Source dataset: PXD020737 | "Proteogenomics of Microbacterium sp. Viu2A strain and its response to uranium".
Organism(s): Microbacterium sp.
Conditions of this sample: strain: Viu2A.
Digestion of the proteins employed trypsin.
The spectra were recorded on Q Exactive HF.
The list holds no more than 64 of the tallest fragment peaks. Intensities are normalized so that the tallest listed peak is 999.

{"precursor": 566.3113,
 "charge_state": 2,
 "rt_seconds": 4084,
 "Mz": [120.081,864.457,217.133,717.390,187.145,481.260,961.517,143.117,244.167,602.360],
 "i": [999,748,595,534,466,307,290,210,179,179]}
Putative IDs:
1. VAPFDNTLVR - 0.90
Modifications: none
Precursor error: -0.3 ppm
Backbone bonds with an ion: 4 of 9
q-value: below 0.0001
Fragment annotation:
y5: 602.360
y6 +D: 717.390
y7 +F: 864.457
y8 +P: 961.517
y8^2+: 481.260
a2: 143.117
imm. F: 120.081